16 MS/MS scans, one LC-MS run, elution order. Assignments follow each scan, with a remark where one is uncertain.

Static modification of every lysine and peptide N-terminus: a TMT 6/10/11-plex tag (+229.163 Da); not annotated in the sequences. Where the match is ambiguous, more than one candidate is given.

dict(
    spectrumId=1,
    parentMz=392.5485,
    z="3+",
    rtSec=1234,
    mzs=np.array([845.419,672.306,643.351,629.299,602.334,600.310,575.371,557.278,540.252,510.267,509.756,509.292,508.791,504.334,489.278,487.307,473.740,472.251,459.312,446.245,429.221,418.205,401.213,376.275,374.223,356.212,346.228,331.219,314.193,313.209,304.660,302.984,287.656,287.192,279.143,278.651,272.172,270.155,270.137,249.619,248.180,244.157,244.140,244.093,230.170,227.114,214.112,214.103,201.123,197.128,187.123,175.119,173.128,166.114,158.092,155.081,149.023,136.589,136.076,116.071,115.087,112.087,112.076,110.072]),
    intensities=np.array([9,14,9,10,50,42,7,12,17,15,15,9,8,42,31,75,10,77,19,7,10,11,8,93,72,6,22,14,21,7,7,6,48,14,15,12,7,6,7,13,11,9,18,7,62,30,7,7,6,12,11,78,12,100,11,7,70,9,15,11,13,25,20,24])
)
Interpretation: GSLDQDRR
ID confidence: 0.99
Calculated mass: 1174.6257 Da | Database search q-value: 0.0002 | Taxon: Equus caballus | Residues whose order the peaks leave open: none
Peak annotations: 175.119 = y1, 331.219 = y2, 166.114 = y2²⁺, 446.245 = y3, 287.656 = y4²⁺, 287.192 = b1, 374.223 = b2, 487.307 = b3, 602.334 = b4, 845.419 = b6, 158.092 = y1-NH3, 313.209 = y2-H2O, 314.193 = y2-NH3, 429.221 = y3-NH3, 557.278 = y4-NH3, 278.651 = y4-H2O²⁺, 279.143 = y4-NH3²⁺, 672.306 = y5-NH3, 356.212 = b2-H2O, 346.228 = a2, 459.312 = a3, 173.128 = SL-CO internal, 201.123 = SL internal, 244.093 = DQ internal, 112.087 = R-NH3 immonium, 230.170 = tag ion

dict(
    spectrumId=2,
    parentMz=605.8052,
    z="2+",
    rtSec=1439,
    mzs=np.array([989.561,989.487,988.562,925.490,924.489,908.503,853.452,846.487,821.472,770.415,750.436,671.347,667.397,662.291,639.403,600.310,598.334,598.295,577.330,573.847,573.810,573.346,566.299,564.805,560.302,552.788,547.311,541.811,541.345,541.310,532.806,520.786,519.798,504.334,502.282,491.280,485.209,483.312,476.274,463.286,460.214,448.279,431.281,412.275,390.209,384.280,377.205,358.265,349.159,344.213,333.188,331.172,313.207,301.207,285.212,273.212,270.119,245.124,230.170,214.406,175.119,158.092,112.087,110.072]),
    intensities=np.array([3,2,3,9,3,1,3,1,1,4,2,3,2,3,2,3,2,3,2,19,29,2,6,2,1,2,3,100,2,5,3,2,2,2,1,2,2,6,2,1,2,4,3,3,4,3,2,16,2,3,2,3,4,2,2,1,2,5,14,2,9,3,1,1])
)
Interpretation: M[+15.9949]VAPSM[+15.9949]ASR
ID confidence: 0.90
Calculated mass: 1209.6049 Da | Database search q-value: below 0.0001 | Taxon: Equus caballus | Residues whose order the peaks leave open: P4-M6, A7-S8
Peak annotations: 175.119 = y1, 333.188 = y3, 377.205 = b1, 476.274 = b2, 547.311 = b3, 158.092 = y1-NH3, 245.124 = y2-NH3, 600.310 = y6-CH4SO, 671.347 = y7-CH4SO, 770.415 = y8-CH4SO, 412.275 = b2-CH4SO, 483.312 = b3-CH4SO, 667.397 = b5-CH4SO, 448.279 = a2, 573.810 = precursor-CH4SO²⁺, 112.087 = R-NH3 immonium, 230.170 = tag ion

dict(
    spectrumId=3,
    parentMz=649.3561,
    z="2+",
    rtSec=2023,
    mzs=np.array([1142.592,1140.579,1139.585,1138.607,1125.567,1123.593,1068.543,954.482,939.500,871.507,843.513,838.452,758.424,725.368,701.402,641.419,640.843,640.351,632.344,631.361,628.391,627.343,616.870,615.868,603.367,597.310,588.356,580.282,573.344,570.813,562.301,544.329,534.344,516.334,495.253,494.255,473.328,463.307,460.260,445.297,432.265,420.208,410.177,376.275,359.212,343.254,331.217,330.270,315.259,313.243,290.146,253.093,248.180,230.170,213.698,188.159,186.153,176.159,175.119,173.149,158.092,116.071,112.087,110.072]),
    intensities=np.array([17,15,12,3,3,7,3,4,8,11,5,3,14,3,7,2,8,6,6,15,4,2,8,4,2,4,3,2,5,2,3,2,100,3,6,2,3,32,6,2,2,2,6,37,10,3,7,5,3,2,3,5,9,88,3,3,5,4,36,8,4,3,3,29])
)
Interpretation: ETLQGLHDR
ID confidence: 0.99
Calculated mass: 1296.6989 Da | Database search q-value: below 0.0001 | Taxon: Equus caballus | Residues whose order the peaks leave open: none
Peak annotations: 175.119 = y1, 290.146 = y2, 597.310 = y5, 725.368 = y6, 838.452 = y7, 939.500 = y8, 359.212 = b1, 460.260 = b2, 573.344 = b3, 701.402 = b4, 758.424 = b5, 871.507 = b6, 1123.593 = b8, 562.301 = b8²⁺, 158.092 = y1-NH3, 410.177 = y3-NH3, 580.282 = y5-NH3, 331.217 = a1, 432.265 = a2, 843.513 = a6, 640.351 = precursor-H2O²⁺, 640.843 = precursor-NH3²⁺, 110.072 = H immonium, 112.087 = R-NH3 immonium, 230.170 = tag ion

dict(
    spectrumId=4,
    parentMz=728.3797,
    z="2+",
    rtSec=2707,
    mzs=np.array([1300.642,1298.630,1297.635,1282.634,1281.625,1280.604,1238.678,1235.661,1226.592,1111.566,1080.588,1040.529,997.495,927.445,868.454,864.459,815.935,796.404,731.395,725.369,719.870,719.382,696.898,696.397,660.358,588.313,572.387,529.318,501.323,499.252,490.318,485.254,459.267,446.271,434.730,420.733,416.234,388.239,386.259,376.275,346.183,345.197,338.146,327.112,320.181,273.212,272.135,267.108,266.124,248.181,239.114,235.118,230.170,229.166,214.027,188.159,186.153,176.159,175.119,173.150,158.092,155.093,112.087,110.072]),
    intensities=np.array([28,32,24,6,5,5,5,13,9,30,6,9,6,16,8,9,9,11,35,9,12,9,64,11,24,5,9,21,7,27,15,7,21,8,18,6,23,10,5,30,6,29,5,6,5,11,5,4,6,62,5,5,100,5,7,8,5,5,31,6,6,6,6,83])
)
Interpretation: DALMAHELGNR
ID confidence: 0.99
Calculated mass: 1454.7503 Da | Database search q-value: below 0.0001 | Taxon: Equus caballus | Residues whose order the peaks leave open: G9-N10
Peak annotations: 175.119 = y1, 346.183 = y3, 459.267 = y4, 588.313 = y5, 725.369 = y6, 796.404 = y7, 927.445 = y8, 1040.529 = y9, 1111.566 = y10, 345.197 = b1, 416.234 = b2, 529.318 = b3, 660.358 = b4, 731.395 = b5, 868.454 = b6, 434.730 = b6²⁺, 997.495 = b7, 499.252 = b7²⁺, 158.092 = y1-NH3, 272.135 = y2-NH3, 388.239 = a2, 501.323 = a3, 719.382 = precursor-H2O²⁺, 719.870 = precursor-NH3²⁺, 239.114 = HE-CO internal, 267.108 = HE internal, 338.146 = AHE internal, 110.072 = H immonium, 112.087 = R-NH3 immonium, 230.170 = tag ion

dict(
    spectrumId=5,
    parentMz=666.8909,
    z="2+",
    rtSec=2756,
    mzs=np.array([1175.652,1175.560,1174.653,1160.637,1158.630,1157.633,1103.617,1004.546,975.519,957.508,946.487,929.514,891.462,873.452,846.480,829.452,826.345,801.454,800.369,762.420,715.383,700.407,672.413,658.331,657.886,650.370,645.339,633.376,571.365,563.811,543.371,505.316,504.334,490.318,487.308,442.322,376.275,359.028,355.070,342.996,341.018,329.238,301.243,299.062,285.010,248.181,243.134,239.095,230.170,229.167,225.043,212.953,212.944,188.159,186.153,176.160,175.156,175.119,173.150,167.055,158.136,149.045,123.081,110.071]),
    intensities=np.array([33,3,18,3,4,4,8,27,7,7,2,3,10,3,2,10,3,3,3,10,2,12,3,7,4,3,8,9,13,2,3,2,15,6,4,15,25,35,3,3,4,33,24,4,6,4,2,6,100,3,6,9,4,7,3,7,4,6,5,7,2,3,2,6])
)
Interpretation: VLEEEQK
ID confidence: 0.99
Calculated mass: 1331.7702 Da | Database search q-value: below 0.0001 | Taxon: Equus caballus | Residues whose order the peaks leave open: none
Peak annotations: 376.275 = y1, 504.334 = y2, 633.376 = y3, 762.420 = y4, 891.462 = y5, 1004.546 = y6, 329.238 = b1, 442.322 = b2, 571.365 = b3, 700.407 = b4, 829.452 = b5, 957.508 = b6, 487.308 = y2-NH3, 873.452 = y5-H2O, 301.243 = a1, 543.371 = a3, 672.413 = a4, 801.454 = a5, 929.514 = a6, 657.886 = precursor-H2O²⁺, 230.170 = tag ion

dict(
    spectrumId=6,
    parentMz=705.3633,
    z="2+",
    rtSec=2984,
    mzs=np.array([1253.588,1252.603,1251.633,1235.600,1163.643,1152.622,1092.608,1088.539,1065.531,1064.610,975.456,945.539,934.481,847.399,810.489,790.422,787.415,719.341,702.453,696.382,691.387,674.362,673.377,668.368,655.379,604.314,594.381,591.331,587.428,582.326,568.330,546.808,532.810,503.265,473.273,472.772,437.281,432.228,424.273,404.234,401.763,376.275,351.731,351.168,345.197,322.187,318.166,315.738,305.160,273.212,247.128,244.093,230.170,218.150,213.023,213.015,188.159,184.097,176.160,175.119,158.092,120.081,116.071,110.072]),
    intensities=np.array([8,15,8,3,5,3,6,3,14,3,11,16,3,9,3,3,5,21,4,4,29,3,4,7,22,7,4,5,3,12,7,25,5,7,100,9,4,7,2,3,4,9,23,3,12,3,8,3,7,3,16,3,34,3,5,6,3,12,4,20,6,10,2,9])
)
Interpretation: DSATDQQLFR
ID confidence: 0.99
Calculated mass: 1408.7149 Da | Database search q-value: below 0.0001 | Taxon: Equus caballus | Residues whose order the peaks leave open: none
Peak annotations: 175.119 = y1, 322.187 = y2, 691.387 = y5, 1065.531 = y9, 345.197 = b1, 432.228 = b2, 503.265 = b3, 604.314 = b4, 719.341 = b5, 847.399 = b6, 975.456 = b7, 1088.539 = b8, 1235.600 = b9, 158.092 = y1-NH3, 305.160 = y2-NH3, 674.362 = y5-NH3, 404.234 = a2, 120.081 = F immonium, 230.170 = tag ion

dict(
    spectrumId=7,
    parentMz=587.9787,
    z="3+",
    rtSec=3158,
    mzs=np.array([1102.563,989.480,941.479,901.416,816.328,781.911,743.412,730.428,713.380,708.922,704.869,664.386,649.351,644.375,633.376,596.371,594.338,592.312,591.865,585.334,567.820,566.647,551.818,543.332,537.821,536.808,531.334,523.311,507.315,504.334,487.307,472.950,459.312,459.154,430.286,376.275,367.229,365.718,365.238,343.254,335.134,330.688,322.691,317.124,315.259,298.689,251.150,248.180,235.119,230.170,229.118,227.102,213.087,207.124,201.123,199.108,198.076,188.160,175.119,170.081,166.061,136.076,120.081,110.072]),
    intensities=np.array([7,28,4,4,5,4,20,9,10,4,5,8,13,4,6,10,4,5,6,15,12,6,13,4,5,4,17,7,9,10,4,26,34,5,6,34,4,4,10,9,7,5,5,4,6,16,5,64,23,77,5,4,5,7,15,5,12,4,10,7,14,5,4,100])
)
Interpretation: ISTPDMDLHM[+15.9949]K
ID confidence: 0.95
Calculated mass: 1760.9207 Da | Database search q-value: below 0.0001 | Taxon: Equus caballus | Residues whose order the peaks leave open: P4-D5, M6-D7
Peak annotations: 376.275 = y1, 523.311 = y2, 330.688 = y3²⁺, 343.254 = b1, 430.286 = b2, 531.334 = b3, 743.412 = b5, 989.480 = b7, 1102.563 = b8, 459.312 = y2-CH4SO, 596.371 = y3-CH4SO, 298.689 = y3-CH4SO²⁺, 315.259 = a1, 566.647 = precursor-CH4SO³⁺, 459.154 = PDMD internal, 110.072 = H immonium, 230.170 = tag ion

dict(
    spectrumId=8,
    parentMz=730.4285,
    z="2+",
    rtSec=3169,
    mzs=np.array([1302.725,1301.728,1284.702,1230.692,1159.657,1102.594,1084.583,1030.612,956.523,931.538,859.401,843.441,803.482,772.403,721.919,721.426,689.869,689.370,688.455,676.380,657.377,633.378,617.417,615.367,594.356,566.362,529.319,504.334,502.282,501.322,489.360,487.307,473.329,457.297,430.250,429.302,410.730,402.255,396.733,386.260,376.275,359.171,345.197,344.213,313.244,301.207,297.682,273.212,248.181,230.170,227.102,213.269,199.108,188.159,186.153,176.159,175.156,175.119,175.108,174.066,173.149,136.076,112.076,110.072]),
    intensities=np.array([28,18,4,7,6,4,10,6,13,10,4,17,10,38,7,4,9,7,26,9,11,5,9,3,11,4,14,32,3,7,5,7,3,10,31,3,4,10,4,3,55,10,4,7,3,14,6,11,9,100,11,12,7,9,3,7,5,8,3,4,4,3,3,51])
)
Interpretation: AEVQDALQK
ID confidence: 0.99
Calculated mass: 1458.8448 Da | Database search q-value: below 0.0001 | Taxon: Equus caballus | Residues whose order the peaks leave open: none
Peak annotations: 376.275 = y1, 504.334 = y2, 617.417 = y3, 688.455 = y4, 803.482 = y5, 931.538 = y6, 1030.612 = y7, 1159.657 = y8, 301.207 = b1, 430.250 = b2, 529.319 = b3, 657.377 = b4, 772.403 = b5, 843.441 = b6, 956.523 = b7, 1084.583 = b8, 487.307 = y2-NH3, 273.212 = a1, 402.255 = a2, 501.322 = a3, 721.426 = precursor-H2O²⁺, 721.919 = precursor-NH3²⁺, 230.170 = tag ion

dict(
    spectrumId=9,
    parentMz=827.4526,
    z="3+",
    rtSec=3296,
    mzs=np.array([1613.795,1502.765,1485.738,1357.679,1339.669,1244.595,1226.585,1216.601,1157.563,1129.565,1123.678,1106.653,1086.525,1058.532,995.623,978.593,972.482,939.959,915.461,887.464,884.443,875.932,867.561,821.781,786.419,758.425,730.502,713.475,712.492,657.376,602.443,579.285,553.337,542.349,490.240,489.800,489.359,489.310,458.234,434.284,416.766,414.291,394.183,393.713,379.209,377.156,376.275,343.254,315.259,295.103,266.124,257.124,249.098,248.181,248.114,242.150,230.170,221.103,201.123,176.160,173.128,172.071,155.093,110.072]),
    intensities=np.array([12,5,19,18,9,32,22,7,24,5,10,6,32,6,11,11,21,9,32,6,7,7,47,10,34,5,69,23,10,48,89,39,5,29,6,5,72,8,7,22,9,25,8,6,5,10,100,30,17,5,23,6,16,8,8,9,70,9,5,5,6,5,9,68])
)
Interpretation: LAQDEEGNASLQQHQLIK
ID confidence: 0.99
Calculated mass: 2479.3436 Da | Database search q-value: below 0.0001 | Residues whose order the peaks leave open: none
Peak annotations: 376.275 = y1, 489.359 = y2, 602.443 = y3, 730.502 = y4, 867.561 = y5, 434.284 = y5²⁺, 995.623 = y6, 1123.678 = y7, 343.254 = b1, 414.291 = b2, 542.349 = b3, 657.376 = b4, 786.419 = b5, 915.461 = b6, 972.482 = b7, 1086.525 = b8, 1157.563 = b9, 1244.595 = b10, 1357.679 = b11, 1485.738 = b12, 1613.795 = b13, 875.932 = b14²⁺, 939.959 = b15²⁺, 712.492 = y4-H2O, 713.475 = y4-NH3, 978.593 = y6-NH3, 489.800 = y6-NH3²⁺, 1106.653 = y7-NH3, 1226.585 = b10-H2O, 1339.669 = b11-H2O, 315.259 = a1, 758.425 = a5, 887.464 = a6, 1058.532 = a8, 1129.565 = a9, 1216.601 = a10, 821.781 = precursor-NH3³⁺, 172.071 = GN internal, 173.128 = SL-CO internal, 201.123 = SL internal, 242.150 = LQ internal, 257.124 = QQ internal, 266.124 = QH internal, 379.209 = HQL internal, 394.183 = QQH internal, 110.072 = H immonium, 230.170 = tag ion

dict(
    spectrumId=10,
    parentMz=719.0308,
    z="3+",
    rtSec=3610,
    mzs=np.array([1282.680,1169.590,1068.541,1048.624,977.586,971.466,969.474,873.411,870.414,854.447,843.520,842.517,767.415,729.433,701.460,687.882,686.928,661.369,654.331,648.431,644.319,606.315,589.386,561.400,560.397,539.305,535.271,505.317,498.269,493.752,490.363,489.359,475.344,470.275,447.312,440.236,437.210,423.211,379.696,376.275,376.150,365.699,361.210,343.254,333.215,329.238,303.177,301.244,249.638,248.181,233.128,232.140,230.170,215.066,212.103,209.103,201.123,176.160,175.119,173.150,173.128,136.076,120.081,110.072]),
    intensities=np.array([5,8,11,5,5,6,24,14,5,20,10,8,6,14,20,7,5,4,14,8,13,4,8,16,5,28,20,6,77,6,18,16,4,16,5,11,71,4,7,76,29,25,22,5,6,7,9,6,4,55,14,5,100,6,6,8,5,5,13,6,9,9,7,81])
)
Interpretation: MHPYDLTVDSLDVHAGR
ID confidence: 0.99
Calculated mass: 2154.0731 Da | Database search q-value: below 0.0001 | Taxon: Equus caballus | Residues whose order the peaks leave open: P3-Y4
Peak annotations: 175.119 = y1, 232.140 = y2, 303.177 = y3, 440.236 = y4, 539.305 = y5, 654.331 = y6, 767.415 = y7, 854.447 = y8, 969.474 = y9, 1068.541 = y10, 1169.590 = y11, 1282.680 = y12, 361.210 = b1, 498.269 = b2, 249.638 = b2²⁺, 379.696 = b4²⁺, 873.411 = b5, 437.210 = b5²⁺, 493.752 = b6²⁺, 423.211 = y4-NH3, 535.271 = b7-H2O²⁺, 333.215 = a1, 470.275 = a2, 173.128 = TV-CO internal, 201.123 = TV internal, 209.103 = HA internal, 376.150 = PYD internal, 110.072 = H immonium, 136.076 = Y immonium, 230.170 = tag ion

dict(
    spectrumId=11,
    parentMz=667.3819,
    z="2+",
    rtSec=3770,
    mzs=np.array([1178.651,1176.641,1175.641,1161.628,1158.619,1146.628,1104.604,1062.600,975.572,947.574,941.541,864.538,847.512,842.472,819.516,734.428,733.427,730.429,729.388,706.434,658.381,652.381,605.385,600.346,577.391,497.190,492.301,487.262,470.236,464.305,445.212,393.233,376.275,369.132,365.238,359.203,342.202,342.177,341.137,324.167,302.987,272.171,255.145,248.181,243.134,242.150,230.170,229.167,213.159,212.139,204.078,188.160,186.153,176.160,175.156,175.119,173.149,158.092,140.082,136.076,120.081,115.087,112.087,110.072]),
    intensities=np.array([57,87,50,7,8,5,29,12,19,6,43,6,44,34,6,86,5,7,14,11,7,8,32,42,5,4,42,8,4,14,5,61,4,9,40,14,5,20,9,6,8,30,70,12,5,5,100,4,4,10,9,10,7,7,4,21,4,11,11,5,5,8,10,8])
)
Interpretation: EQELTQK
ID confidence: 0.40
Competing matches: EQLETQK (0.10); anything else (0.50)
The order of two neighbouring residues is in doubt.
Peak annotations under the best match: 376.275 = y1, 605.385 = y3, 847.512 = y5, 975.572 = y6, 487.262 = b2, 729.388 = b4, 470.236 = b2-NH3, 658.381 = precursor-H2O²⁺, 230.170 = tag ion

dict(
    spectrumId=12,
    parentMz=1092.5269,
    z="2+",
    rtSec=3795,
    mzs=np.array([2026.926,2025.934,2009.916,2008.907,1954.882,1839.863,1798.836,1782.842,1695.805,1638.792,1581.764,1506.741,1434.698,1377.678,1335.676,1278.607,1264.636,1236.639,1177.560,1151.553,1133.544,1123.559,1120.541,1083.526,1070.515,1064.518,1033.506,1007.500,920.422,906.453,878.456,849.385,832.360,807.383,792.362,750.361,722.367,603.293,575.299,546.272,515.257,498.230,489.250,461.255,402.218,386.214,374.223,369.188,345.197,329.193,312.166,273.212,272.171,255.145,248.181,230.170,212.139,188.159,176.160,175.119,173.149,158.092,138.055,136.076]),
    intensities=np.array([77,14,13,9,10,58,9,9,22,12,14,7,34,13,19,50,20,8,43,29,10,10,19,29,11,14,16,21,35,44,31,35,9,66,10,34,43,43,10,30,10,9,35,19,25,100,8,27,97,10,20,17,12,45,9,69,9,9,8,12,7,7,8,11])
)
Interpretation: DGSGGFGVTGSLAGGGYEGGPR
ID confidence: 0.99
Calculated mass: 2183.0446 Da | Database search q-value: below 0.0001 | Residues whose order the peaks leave open: none
Peak annotations: 175.119 = y1, 272.171 = y2, 329.193 = y3, 386.214 = y4, 515.257 = y5, 792.362 = y8, 849.385 = y9, 920.422 = y10, 1033.506 = y11, 1120.541 = y12, 1177.560 = y13, 1278.607 = y14, 1377.678 = y15, 1434.698 = y16, 1581.764 = y17, 1638.792 = y18, 1695.805 = y19, 1782.842 = y20, 1839.863 = y21, 345.197 = b1, 402.218 = b2, 489.250 = b3, 546.272 = b4, 603.293 = b5, 750.361 = b6, 807.383 = b7, 906.453 = b8, 1007.500 = b9, 1064.518 = b10, 1151.553 = b11, 1264.636 = b12, 1335.676 = b13, 1506.741 = b16, 1798.836 = b18, 158.092 = y1-NH3, 255.145 = y2-NH3, 312.166 = y3-NH3, 369.188 = y4-NH3, 498.230 = y5-NH3, 832.360 = y9-NH3, 1133.544 = b11-H2O, 374.223 = a2, 461.255 = a3, 575.299 = a5, 722.367 = a6, 878.456 = a8, 1123.559 = a11, 1236.639 = a12, 1083.526 = precursor-H2O²⁺, 136.076 = Y immonium, 230.170 = tag ion

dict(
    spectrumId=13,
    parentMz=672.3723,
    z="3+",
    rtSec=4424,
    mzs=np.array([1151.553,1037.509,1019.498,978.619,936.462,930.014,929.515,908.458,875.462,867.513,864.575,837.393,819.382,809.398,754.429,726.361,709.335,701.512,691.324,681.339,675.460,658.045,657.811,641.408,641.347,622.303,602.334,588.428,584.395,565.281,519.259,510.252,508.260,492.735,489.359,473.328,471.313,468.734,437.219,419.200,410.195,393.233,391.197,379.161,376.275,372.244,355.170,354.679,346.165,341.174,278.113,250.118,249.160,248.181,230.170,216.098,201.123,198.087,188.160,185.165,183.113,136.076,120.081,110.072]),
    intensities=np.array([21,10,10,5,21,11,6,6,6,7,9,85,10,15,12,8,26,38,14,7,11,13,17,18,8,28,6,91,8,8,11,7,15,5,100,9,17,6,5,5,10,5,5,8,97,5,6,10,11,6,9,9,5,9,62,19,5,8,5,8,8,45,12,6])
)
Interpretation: YDGGSQVTNYIVLK
ID confidence: 0.99
Calculated mass: 2014.1141 Da | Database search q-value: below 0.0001 | Taxon: Equus caballus | Residues whose order the peaks leave open: none
Peak annotations: 376.275 = y1, 489.359 = y2, 588.428 = y3, 701.512 = y4, 864.575 = y5, 978.619 = y6, 393.233 = b1, 508.260 = b2, 565.281 = b3, 622.303 = b4, 709.335 = b5, 837.393 = b6, 936.462 = b7, 1037.509 = b8, 1151.553 = b9, 691.324 = b5-H2O, 819.382 = b6-H2O, 1019.498 = b8-H2O, 681.339 = a5, 809.398 = a6, 183.113 = VT-H2O internal, 198.087 = SQ-H2O internal, 201.123 = VT internal, 216.098 = SQ internal, 250.118 = NY-CO internal, 278.113 = NY internal, 379.161 = TNY internal, 391.197 = NYI internal, 136.076 = Y immonium, 230.170 = tag ion

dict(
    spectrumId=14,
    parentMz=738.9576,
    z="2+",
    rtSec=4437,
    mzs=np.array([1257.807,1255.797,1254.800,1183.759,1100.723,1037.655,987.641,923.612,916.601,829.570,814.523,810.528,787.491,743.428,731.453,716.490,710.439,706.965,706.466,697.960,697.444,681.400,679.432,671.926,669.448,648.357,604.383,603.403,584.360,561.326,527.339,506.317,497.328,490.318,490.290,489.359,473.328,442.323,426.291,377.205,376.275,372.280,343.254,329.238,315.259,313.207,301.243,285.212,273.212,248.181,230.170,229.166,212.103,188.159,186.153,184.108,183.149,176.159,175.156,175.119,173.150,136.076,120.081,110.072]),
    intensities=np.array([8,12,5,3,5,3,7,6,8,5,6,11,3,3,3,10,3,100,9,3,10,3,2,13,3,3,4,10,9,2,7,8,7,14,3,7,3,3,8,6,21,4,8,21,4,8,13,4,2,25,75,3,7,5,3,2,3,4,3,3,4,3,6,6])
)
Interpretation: M[+15.9949]LASILINK
ID confidence: 0.99
Calculated mass: 1475.9151 Da | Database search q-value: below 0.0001 | Taxon: Equus caballus | Residues whose order the peaks leave open: none
Peak annotations: 376.275 = y1, 490.318 = y2, 603.403 = y3, 716.490 = y4, 829.570 = y5, 916.601 = y6, 987.641 = y7, 1100.723 = y8, 377.205 = b1, 490.290 = b2, 561.326 = b3, 648.357 = b4, 426.291 = b2-CH4SO, 497.328 = b3-CH4SO, 584.360 = b4-CH4SO, 697.444 = b5-CH4SO, 743.428 = b5-H2O, 810.528 = b6-CH4SO, 923.612 = b7-CH4SO, 1037.655 = b8-CH4SO, 706.965 = precursor-CH4SO²⁺, 230.170 = tag ion

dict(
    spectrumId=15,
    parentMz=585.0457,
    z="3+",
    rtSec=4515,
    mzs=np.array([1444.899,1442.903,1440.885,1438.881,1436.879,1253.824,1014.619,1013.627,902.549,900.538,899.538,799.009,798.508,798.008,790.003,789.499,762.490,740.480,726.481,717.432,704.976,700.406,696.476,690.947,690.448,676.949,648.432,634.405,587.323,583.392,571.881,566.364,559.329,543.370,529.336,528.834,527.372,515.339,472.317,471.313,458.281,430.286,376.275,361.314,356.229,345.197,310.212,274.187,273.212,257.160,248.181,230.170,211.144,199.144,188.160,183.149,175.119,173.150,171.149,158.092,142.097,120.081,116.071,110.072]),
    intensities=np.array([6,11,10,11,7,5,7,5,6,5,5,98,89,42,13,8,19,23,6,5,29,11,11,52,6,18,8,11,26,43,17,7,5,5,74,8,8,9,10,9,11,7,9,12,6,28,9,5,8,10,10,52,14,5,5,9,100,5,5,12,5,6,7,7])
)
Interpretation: DLEIKIPIVVR
ID confidence: 0.99
Calculated mass: 1752.1279 Da | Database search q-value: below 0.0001 | Residues whose order the peaks leave open: none
Peak annotations: 175.119 = y1, 274.187 = y2, 583.392 = y5, 696.476 = y6, 527.372 = y7²⁺, 648.432 = y9²⁺, 704.976 = y10²⁺, 345.197 = b1, 458.281 = b2, 587.323 = b3, 700.406 = b4, 529.336 = b5²⁺, 634.405 = b7²⁺, 690.947 = b8²⁺, 740.480 = b9²⁺, 158.092 = y1-NH3, 257.160 = y2-NH3, 356.229 = y3-NH3, 566.364 = y5-NH3, 430.286 = a2, 559.329 = a3, 171.149 = VV-CO internal, 183.149 = IP-CO internal, 199.144 = VV internal, 211.144 = IP internal, 310.212 = PIV internal, 230.170 = tag ion

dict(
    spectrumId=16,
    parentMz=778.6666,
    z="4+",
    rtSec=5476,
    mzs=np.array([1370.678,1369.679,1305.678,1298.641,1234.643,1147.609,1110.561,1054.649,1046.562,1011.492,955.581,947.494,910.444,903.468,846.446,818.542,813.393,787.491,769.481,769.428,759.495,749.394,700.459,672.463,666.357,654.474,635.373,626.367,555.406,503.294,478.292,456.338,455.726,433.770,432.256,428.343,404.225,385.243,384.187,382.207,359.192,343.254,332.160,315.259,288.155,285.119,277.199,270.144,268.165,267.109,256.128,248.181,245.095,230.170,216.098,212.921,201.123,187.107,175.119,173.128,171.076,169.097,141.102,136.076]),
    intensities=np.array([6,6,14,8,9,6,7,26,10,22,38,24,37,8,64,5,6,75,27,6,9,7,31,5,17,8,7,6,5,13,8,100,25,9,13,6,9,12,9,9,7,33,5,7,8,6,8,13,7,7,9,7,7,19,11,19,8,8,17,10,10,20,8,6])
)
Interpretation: LIPFSPAVNTSVSTVASTVTPM[+15.9949]YAGSLR
ID confidence: 0.99
Calculated mass: 3110.6525 Da | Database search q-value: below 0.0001 | Taxon: Equus caballus | Residues whose order the peaks leave open: P3-F4, P6-A7, N9-V15, S17-T18, G25-L27
Peak annotations: 175.119 = y1, 432.256 = y4, 503.294 = y5, 666.357 = y6, 813.393 = y7, 910.444 = y8, 455.726 = y8²⁺, 1011.492 = y9, 1110.561 = y10, 1298.641 = y12, 1369.679 = y13, 343.254 = b1, 456.338 = b2, 700.459 = b4, 787.491 = b5, 955.581 = b7, 1054.649 = b8, 749.394 = y7-CH4SO, 846.446 = y8-CH4SO, 947.494 = y9-CH4SO, 1046.562 = y10-CH4SO, 1147.609 = y11-CH4SO, 1234.643 = y12-CH4SO, 1305.678 = y13-CH4SO, 769.481 = b5-H2O, 315.259 = a1, 428.343 = a2, 672.463 = a4, 759.495 = a5, 141.102 = PA-CO internal, 169.097 = PA internal, 173.128 = TV-CO internal, 187.107 = SV internal, 201.123 = TV internal, 216.098 = NT internal, 245.095 = PM[+15.9949] internal, 256.128 = SPA internal, 268.165 = PAV internal, 270.144 = TSV-H2O internal, 288.155 = TSV internal, 332.160 = PFS internal, 359.192 = STVA internal, 382.207 = PAVN internal, 136.076 = Y immonium, 230.170 = tag ion, 1370.678 = y13 isotope

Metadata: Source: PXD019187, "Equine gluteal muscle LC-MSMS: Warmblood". The biological source of the sample is Equus caballus. Enzymatic digestion was performed using trypsin. Acquisition instrument: Q Exactive HF.